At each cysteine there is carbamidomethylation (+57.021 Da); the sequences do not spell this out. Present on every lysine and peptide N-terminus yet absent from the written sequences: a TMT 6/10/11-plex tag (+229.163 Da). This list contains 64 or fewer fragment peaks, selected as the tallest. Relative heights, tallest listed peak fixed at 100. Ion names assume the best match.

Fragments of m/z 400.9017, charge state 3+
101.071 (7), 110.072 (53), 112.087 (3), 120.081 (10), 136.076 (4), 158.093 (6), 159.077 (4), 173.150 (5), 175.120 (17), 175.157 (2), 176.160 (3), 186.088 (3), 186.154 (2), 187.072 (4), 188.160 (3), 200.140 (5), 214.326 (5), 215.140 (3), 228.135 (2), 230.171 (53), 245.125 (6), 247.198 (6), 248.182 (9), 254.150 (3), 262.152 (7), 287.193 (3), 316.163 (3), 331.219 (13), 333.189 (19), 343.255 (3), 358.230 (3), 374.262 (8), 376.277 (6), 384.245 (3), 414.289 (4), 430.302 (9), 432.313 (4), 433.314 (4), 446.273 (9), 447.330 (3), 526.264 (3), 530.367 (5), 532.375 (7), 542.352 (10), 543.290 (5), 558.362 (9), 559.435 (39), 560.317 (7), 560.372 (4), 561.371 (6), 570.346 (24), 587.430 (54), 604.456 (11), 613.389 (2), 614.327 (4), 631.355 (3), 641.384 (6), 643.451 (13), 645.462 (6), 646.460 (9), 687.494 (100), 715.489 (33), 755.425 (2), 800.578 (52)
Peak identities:
175.120 y1 +R
262.152 y2 +S
333.189 y3 +A
446.273 y4 +L
560.317 y5 +N
631.355 y6 +A
331.219 b1 +T
570.346 b4 +APA
641.384 b5 +A
755.425 b6 +N
158.093 y1-NH3
245.125 y2-NH3
316.163 y3-NH3
543.290 y5-NH3
614.327 y6-NH3
384.245 b2-H2O
374.262 a2
542.352 a4
613.389 a5
112.087 immonium R-NH3
230.171 cleaved tag
Proposed sequence: TAPAANLASR, probability 99%
Theoretical neutral mass: 1199.6825 Da; Mass error: +0.6 ppm; Intensity explained: 28%; Cleavages seen: 7 of 9; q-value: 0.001; Taxon: Homo sapiens; Measured neutral mass: 1199.683 Da

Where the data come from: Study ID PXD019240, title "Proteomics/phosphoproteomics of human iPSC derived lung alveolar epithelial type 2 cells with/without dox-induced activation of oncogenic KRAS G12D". Material from Homo sapiens was analysed. Recorded for this sample: strain: iPSC line with NKX2-1 GFP and SFTPC tdTomato reporters; material: iPSC-derived alveolar epithelial type 2 cells; genotype: doxycycline-inducible KRAS G12D in AAVS1; extract: whole proteome; tmt mix: doxycycline vs vehicle. Proteolysis was carried out with trypsin. Spectrometer: Q Exactive HF-X. Processing: isotope clusters collapsed and converted to charge 1; other peaks left as measured.